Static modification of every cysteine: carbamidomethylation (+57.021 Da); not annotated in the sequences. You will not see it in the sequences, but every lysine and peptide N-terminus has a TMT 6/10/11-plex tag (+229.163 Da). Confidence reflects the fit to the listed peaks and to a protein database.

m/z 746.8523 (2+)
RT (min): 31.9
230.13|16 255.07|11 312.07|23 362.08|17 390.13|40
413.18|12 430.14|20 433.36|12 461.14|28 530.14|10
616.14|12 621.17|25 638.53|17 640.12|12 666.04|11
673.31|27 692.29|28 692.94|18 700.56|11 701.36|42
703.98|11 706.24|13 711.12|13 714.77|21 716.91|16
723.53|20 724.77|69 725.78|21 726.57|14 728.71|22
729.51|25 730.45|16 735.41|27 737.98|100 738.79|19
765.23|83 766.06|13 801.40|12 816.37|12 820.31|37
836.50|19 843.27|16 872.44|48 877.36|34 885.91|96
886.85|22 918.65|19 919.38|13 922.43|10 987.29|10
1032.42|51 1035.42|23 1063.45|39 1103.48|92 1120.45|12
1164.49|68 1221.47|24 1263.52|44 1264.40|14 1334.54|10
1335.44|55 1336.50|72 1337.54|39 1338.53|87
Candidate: CACAQGWTGPR
Confidence in the match: high, 99%
Chemical formula: C59[13C]4H98N19[15N]O18S2
Theoretical neutral mass: 1491.6914 Da
Mass error: -0.9 ppm
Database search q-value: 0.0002
Organism: Homo sapiens
Measured neutral mass: 1491.690 Da
Labelled peaks:
- y4, 430.14
- y6, 673.31
- y7, 801.40
- y8, 872.44
- y9, 1032.42
- y10, 1103.48
- b1, 390.13
- b2, 461.14
- b3, 621.17
- b4, 692.29
- b5, 820.31
- b6, 877.36
- b7, 1063.45
- b8, 1164.49
- b9, 1221.47
- y2-NH3, 255.07
- y4-NH3, 413.18
- a1, 362.08
- a2, 433.36
- a7, 1035.42
- parent-H2O++, 737.98

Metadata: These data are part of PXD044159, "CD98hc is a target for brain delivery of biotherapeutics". Derived from Homo sapiens. Protease for the digest: trypsin. Spectra were recorded on Orbitrap Fusion using CID fragmentation. Low-resolution MS/MS; allow 0.5 m/z on fragment masses.